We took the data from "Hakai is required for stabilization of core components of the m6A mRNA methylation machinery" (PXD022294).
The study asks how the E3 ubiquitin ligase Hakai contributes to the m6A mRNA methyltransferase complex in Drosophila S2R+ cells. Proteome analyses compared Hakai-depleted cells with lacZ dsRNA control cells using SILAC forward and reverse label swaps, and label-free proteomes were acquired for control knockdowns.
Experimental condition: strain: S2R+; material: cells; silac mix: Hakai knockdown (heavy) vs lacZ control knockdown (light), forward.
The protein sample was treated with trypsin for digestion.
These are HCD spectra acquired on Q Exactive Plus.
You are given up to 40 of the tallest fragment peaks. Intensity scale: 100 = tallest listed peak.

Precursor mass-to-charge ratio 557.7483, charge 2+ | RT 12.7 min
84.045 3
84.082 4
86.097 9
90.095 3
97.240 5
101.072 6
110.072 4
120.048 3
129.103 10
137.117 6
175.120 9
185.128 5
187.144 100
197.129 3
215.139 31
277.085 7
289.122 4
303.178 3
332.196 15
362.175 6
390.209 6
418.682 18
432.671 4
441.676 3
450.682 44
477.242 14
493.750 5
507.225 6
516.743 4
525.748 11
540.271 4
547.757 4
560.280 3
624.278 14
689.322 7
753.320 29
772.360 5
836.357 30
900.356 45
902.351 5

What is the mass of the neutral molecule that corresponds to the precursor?
1113.482 Da = 2 × (m/z − 1.00728).

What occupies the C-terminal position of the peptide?
The residue is arginine (R).

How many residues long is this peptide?
A total of 9 residues.

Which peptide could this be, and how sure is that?
TIM[+15.9949]EM[+15.9949]SSQR (very high)

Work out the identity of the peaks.
175.120 [y1], 303.178 [y2], 390.209 [y3], 477.242 [y4], 624.278 [y5], 753.320 [y6], 900.356 [y7], 450.682 [y7^2+], 507.225 [y8^2+], 215.139 [b2], 362.175 [b3], 560.280 [y5-64], 689.322 [y6-64], 836.357 [y7-64], 418.682 [y7-64^2+], 441.676 [y7-18^2+], 197.129 [b2-18], 187.144 [a2], 525.748 [precursor-64^2+], 277.085 [M[+15.9949]E internal], 84.045 [imm(E-18)], 86.097 [imm(L/I)], 101.072 [imm(Q)]

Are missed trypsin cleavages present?
None present.

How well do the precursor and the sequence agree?
Computed m/z 557.7470, giving +2.3 ppm error.

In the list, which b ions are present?
b2 and b3.